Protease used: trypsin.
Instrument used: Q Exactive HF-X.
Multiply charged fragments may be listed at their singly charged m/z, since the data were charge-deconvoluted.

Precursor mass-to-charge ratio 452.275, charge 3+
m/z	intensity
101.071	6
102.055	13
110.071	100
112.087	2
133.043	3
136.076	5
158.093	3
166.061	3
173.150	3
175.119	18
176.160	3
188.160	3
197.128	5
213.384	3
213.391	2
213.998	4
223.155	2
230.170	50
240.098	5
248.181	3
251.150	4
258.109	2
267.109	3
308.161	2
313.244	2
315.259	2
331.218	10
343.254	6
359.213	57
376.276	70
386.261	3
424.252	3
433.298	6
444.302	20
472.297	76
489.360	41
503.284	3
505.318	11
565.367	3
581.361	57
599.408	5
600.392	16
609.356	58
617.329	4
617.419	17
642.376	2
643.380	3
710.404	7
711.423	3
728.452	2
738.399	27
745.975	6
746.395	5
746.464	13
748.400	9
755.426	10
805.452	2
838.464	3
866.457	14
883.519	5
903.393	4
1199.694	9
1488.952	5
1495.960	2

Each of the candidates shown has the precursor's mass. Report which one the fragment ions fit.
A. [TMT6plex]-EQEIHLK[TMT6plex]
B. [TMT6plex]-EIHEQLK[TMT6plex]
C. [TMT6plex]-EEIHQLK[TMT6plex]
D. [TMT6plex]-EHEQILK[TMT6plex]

B, i.e. [TMT6plex]-EIHEQLK[TMT6plex]. Totals of matched b and y ions: 4 for A, 10 for B, 6 for C and 4 for D.

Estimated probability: 0.99
Ions assigned: imm H = 110.071 | b2 = 472.297 | y1 = 376.276 | b3 = 609.356 | b1 = 359.213 | a3 = 581.361 | tag ion = 230.170 | y2 = 489.360 | b4 = 738.399 | a2 = 444.302 | y3 = 617.419 | y3-NH3 = 600.392 | b5 = 866.457 | imm E = 102.055 | y4 = 746.464 | a1 = 331.218 | a4 = 710.404 | imm Q = 101.071 | y3-H2O = 599.408 | int EQ-H2O = 240.098 | y5 = 883.519 | int IH = 251.150 | a5 = 838.464 | int HE = 267.109 | int IH-CO = 223.155 | y4-H2O = 728.452 | int EQ = 258.109